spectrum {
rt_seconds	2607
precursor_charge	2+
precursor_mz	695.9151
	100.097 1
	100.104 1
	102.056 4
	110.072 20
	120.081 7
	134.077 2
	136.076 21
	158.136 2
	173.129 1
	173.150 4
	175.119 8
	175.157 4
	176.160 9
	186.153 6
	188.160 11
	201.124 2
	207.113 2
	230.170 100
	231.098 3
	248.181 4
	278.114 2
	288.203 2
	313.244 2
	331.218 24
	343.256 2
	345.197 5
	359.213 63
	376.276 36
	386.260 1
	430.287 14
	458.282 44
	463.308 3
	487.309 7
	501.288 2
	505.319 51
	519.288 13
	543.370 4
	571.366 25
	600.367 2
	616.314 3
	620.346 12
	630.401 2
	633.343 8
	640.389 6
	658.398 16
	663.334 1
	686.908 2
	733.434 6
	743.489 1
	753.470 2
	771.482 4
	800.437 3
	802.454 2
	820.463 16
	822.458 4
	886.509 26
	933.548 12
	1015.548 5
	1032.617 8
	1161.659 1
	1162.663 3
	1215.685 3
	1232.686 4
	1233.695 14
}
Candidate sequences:
1. (tmt)-EVLSLDEK(tmt): 99%
Modifications: a TMT 6/10/11-plex tag on the N-terminus and a TMT 6/10/11-plex tag on K8; Cleavages seen: 7 of 7; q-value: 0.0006; Protein: Glutamine--fructose-6-phosphate aminotransferase [isomerizing] 2 (Gfpt2, Q9Z2Z9); Observed mass: 1389.816 Da; Residues whose order the peaks leave open: none
Fragment ions: y1 376.276; y2 505.319; y3 620.346; y4 733.434; y5 820.463; y6 933.548; y7 1032.617; b1 359.213; b2 458.282; b3 571.366; b4 658.398; b5 771.482; b6 886.509; b7 1015.548; y2-H2O 487.309; y5-H2O 802.454; b4-H2O 640.389; b5-H2O 753.470; a1 331.218; a2 430.287; a3 543.370; a4 630.401; a5 743.489; precursor-H2O²⁺ 686.908; int LS-CO 173.129; int LS 201.124; immonium E 102.056; tag ion 230.170

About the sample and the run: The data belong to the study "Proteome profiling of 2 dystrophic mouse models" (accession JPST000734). The sample material stems from Mus musculus. Sample conditions: strain: C57BL/6 background; material: tibialis anterior muscle; health: mixed: healthy and Duchenne muscular dystrophy models; multiplexed genotypes: wild type, mdx, mdx52 (3 mice each); fraction: IEF fraction 27. Digestion of the proteins employed trypsin. Fragmentation: HCD; instrument: Q Exactive.